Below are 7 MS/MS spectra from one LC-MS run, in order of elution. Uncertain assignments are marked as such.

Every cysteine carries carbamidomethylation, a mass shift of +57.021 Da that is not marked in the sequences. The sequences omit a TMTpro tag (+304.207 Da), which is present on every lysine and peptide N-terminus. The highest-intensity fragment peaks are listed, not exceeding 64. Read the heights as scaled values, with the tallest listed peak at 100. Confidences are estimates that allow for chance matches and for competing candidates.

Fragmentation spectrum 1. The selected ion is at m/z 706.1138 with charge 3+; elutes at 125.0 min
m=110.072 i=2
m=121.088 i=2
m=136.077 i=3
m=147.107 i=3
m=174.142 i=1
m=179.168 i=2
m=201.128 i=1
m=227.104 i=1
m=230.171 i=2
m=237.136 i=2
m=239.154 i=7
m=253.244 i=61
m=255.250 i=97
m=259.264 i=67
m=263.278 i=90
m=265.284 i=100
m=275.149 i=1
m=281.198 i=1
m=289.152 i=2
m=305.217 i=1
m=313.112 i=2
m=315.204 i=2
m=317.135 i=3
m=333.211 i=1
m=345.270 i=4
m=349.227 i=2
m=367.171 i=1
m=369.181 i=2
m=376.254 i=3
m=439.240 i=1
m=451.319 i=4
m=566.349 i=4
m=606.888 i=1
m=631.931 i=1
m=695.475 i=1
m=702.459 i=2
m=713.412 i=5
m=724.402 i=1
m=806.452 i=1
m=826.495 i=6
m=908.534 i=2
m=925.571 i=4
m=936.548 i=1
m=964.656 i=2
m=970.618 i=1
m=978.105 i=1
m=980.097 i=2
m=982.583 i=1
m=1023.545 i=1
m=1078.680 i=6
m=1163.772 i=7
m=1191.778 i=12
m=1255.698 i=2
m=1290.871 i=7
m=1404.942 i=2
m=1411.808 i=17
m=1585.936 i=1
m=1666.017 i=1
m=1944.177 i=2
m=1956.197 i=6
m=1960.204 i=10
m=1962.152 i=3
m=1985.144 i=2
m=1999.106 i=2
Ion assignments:
mz,ion
451.319,y(1) +K
566.349,y(2) +D
713.412,y(3) +F
826.495,y(4) +L
925.571,y(5) +V
964.656,b(3) +KLN
1078.680,b(4) +N
1191.778,b(5) +L
702.459,b(7)++ +VL
1666.017,b(9) +FD
908.534,y(5)-NH3
1163.772,a(5)
Leading candidate: KLNNLVLFDK
How sure: 0.90
Error: -2.0 ppm | Order taken from the database: K1-N3

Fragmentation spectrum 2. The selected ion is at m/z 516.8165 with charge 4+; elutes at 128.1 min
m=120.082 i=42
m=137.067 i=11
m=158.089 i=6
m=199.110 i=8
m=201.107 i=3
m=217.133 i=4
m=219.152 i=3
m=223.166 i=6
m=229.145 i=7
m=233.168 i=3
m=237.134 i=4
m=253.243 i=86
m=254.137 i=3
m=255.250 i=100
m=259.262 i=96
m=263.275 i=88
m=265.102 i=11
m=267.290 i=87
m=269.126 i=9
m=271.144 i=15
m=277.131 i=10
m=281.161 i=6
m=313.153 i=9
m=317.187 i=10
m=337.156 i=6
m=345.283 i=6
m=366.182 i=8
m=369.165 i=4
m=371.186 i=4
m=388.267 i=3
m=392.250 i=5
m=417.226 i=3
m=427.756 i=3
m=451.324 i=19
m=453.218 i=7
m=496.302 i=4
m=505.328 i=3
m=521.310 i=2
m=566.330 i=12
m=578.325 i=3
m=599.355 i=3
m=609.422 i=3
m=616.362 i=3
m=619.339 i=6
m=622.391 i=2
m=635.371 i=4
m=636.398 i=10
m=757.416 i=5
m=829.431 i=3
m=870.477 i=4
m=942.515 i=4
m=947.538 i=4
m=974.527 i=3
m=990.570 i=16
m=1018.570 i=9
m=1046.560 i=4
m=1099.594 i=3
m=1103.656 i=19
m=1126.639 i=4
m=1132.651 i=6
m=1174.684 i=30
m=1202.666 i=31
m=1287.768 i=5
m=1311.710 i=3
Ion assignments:
mz,ion
451.324,y(1) +K
636.398,y(4) +GGA
392.250,b(1) +S
1018.570,b(6)
566.330,b(7)++ +L
1202.666,b(8) +A
505.328,y(2)-NH3
757.416,b(4)-NH3
990.570,a(6)
120.082,imm. F
Leading candidate: SPERPFLAILGGAK
How sure: 0.65
Not ruled out: other - 0.35

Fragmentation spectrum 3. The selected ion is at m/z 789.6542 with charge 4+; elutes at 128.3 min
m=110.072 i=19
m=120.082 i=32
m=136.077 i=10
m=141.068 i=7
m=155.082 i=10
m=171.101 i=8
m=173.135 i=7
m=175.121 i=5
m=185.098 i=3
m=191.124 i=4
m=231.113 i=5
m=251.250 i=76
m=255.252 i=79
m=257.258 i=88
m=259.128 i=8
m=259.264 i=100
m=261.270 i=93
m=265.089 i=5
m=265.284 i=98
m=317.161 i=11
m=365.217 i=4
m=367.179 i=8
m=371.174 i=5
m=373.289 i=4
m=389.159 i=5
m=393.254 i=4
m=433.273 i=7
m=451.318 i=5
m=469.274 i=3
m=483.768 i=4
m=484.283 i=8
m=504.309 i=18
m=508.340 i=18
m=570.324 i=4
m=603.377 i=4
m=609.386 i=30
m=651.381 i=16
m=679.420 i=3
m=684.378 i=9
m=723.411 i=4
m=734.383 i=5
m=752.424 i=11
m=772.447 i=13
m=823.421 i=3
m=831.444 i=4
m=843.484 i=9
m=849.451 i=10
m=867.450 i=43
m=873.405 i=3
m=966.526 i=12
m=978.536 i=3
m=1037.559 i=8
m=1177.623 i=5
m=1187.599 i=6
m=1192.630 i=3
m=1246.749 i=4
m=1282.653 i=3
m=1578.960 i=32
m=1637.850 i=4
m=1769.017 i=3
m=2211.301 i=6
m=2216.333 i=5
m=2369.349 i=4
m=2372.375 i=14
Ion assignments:
mz,ion
175.121,y(1) +R
843.484,y(7)
433.273,b(2) +GA
570.324,b(3) +H
684.378,b(4) +N
1192.630,b(10)-H2O
110.072,imm. H
120.082,imm. F
Leading candidate: GAHNGQGLGNAFLSHISACDGIFHLTR picked at isotope +1
How sure: 0.25
Not ruled out: other - 0.75

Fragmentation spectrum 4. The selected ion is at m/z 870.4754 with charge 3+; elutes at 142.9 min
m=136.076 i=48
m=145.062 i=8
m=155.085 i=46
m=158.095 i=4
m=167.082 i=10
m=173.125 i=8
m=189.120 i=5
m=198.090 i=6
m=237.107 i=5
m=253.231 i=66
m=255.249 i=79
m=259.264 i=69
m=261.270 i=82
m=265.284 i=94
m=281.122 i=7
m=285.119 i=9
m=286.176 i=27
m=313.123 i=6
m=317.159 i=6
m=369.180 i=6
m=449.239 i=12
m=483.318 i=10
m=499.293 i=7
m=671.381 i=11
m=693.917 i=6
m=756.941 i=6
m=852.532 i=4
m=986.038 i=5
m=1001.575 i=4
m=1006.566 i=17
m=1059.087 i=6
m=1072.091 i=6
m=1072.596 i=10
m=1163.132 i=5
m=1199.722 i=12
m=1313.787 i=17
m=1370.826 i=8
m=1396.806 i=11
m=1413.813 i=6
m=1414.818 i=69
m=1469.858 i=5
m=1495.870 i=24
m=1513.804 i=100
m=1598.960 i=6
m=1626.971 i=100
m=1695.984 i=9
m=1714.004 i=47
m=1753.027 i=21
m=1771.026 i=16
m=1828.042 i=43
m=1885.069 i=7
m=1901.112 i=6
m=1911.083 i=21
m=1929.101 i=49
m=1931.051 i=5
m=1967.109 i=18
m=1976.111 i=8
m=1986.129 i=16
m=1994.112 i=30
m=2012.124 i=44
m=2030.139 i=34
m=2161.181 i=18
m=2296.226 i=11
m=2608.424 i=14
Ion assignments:
mz,ion
286.176,y(3) +PGI
449.239,y(4) +Y
483.318,b(3)++ +KDL
1199.722,b(5) +YA
1414.818,b(7) +NT
1626.971,b(9) +VL
1714.004,b(10) +S
1771.026,b(11) +G
1828.042,b(12) +G
1929.101,b(13) +T
2030.139,b(14) +T
2161.181,b(15) +M
1396.806,b(7)-H2O
1495.870,b(8)-H2O
1695.984,b(10)-H2O
1753.027,b(11)-H2O
1911.083,b(13)-H2O
2012.124,b(14)-H2O
1006.566,b(14)-H2O++
1072.091,b(15)-H2O++
145.062,internal SG
136.076,imm. Y
1072.596,b(15)-H2O++ isotope
Leading candidate: KDLYANTVLSGGTTMYPGI
How sure: 0.99
Error: -0.9 ppm | Order taken from the database: K1-L3, Y4-A5, N6-T7, V8-L9, P17-I19

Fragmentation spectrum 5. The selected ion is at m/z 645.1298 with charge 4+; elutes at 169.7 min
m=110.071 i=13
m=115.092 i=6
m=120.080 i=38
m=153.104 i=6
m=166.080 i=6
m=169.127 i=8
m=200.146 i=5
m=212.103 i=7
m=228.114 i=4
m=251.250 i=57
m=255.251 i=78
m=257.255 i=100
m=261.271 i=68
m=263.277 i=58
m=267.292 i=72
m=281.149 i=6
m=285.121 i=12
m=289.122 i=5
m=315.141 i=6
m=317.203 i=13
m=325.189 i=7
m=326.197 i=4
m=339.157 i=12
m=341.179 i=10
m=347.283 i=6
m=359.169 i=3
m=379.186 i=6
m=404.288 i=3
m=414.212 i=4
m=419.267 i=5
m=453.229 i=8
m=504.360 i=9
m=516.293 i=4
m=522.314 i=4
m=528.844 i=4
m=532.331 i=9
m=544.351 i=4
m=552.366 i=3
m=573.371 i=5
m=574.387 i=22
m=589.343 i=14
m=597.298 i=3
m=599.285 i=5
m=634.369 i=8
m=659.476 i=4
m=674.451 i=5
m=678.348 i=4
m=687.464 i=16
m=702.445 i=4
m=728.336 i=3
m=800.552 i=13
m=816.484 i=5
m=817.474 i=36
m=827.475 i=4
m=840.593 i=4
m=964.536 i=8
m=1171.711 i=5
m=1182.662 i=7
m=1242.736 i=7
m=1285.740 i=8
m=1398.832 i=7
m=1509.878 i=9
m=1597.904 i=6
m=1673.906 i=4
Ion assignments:
mz,ion
552.366,y(2) +TK
404.288,b(1) +V
574.387,b(3) +AV
687.464,b(4) +L
800.552,b(5) +I
1171.711,b(10)
1285.740,b(11) +N
1398.832,b(12) +L
1597.904,b(14) +QA
1673.906,y(14)-NH3
1509.878,b(13)-NH3
659.476,a(4)
Leading candidate: VAVLISGT(-18.01)GSNLQALIDSTK
How sure: 0.15
Not ruled out: VAVLISGTGS(-18.01)NLQALIDSTK - 0.10; VAVLIS(-18.01)GTGSNLQALIDSTK - 0.10; other - 0.65

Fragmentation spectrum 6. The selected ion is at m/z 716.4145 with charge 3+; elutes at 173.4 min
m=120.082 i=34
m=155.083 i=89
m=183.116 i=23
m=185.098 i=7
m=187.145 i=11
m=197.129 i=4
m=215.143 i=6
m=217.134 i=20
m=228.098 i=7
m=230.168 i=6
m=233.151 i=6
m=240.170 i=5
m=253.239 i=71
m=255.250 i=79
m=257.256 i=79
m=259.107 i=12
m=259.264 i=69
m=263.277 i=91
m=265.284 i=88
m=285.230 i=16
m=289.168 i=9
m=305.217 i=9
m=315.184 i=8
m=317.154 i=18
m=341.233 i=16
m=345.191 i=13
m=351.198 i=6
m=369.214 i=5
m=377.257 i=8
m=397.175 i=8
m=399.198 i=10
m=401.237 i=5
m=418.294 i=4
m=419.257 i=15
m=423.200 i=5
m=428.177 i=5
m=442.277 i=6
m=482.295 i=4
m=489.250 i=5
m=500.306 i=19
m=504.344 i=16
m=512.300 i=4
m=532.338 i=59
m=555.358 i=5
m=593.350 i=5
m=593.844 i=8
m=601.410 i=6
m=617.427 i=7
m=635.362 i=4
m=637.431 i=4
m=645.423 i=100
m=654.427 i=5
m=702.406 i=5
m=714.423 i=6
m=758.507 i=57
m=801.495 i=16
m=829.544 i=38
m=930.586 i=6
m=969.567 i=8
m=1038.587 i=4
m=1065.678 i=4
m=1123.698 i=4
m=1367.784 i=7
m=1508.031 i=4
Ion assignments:
mz,ion
233.151,y(2) +TI
500.306,y(5) +PGI
419.257,b(1) +N
532.338,b(2) +I
645.423,b(3) +L
758.507,b(4) +I
829.544,b(5) +A
930.586,b(6) +T
482.295,y(5)-H2O
504.344,a(2)
617.427,a(3)
369.214,internal PGIT
399.198,internal PFPG
120.082,imm. F
Leading candidate: NILIATGSEVTPFPGITI
How sure: 0.90
Error: +0.3 ppm | Order taken from the database: G7-F13, P14-I16, T17-I18

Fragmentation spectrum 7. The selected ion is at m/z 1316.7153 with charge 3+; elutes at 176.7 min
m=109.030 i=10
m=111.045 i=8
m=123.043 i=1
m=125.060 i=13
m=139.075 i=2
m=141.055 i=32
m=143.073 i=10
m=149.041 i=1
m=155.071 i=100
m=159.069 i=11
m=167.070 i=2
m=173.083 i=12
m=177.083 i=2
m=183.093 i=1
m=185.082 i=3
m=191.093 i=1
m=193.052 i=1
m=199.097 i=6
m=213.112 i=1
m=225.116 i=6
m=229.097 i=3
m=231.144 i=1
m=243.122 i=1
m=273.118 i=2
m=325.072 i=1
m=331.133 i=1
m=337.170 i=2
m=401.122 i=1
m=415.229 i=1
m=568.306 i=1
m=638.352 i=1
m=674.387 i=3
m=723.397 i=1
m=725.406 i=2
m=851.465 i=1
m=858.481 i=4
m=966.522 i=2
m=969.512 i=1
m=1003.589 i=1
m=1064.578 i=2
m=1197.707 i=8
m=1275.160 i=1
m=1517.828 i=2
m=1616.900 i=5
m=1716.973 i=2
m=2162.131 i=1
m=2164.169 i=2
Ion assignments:
mz,ion
1003.589,y(9)
1197.707,y(11) +PP
1517.828,b(16)
1616.900,b(17) +V
Leading candidate: GSSGASVAAAAAAAVAVVESM(+15.99)VTATEVAPPPPPVEVPIR picked at isotope +1
How sure: 0.60
Not ruled out: other - 0.40

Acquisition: The sample is from Cricetulus griseus. Experimental condition: run type: fraction series; strain: CHO-K1 GS; material: cells; extract: tryptic peptides, high pH reversed-phase fraction; fraction: fraction 4. Digest: trypsin. Source instrument: timsTOF Pro.